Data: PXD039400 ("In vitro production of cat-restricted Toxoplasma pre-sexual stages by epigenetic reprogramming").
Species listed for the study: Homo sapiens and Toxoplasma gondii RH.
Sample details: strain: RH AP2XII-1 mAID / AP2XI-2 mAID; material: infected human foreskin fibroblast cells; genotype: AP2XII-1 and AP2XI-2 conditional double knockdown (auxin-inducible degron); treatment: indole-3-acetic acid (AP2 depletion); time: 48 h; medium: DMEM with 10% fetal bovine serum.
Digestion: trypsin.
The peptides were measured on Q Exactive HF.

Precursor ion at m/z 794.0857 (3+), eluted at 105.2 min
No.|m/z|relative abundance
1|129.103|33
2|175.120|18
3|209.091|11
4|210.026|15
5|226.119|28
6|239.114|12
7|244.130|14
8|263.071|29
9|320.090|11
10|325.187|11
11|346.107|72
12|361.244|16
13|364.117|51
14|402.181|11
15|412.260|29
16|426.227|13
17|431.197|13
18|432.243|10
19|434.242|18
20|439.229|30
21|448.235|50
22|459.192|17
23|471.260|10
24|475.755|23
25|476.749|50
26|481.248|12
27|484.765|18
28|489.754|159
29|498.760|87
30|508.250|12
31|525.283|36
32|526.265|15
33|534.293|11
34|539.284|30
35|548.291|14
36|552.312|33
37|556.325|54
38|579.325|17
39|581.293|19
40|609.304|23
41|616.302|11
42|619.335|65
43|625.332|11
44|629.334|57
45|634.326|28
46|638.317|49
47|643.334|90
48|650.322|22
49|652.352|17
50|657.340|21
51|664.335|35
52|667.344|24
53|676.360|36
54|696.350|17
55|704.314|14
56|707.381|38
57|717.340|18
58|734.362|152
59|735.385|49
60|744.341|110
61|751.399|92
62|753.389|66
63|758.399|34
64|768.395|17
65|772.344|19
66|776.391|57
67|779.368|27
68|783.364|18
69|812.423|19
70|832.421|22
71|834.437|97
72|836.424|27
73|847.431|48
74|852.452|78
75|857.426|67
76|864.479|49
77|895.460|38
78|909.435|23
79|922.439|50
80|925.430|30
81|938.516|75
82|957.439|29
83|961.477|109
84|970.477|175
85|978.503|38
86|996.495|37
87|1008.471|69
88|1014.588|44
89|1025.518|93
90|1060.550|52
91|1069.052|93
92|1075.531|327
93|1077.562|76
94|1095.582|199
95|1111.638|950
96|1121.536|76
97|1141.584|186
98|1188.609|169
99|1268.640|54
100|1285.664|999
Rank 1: DKGGISVTHTVPLNNIDEETIK
Confidence in the match: very strong
Alternative assignments: n/a
PTMs: none; Formula: C102H170N28O37; Cleavages seen: 13 of 21; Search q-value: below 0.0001; Source protein: Developmentally-regulated GTP-binding protein 1 (BN1205_104020, B9PNY3); Residues: 185-206; Order not shown by the fragments: D1-K2, G3-I5, S6-T8, T20-K22
Interpreted peaks: y3 361.24, y5 619.34, y6 734.36, y7 847.43, y8 961.48, y8^2 481.25, y9 1075.53, y10 1188.61, y11 1285.66, y11^2 643.33, y20^2 1069.05, b2 244.13, b5 471.26, b8 758.40, b9 895.46, b9^2 448.24, b10 996.50, b10^2 498.76, b11 1095.58, b11^2 548.29, y1-H2O 129.10, y6-NH3 717.34, y11-NH3 1268.64, y11-H2O^2 634.33, y20-NH3^2 1060.55, b2-H2O 226.12, b9-H2O^2 439.23, b10-H2O 978.50, b10-H2O^2 489.75, b11-H2O 1077.56, b11-H2O^2 539.28, int. TH 239.11, int. PLN 325.19, int. PLNNI 552.31, int. PLNNID 667.34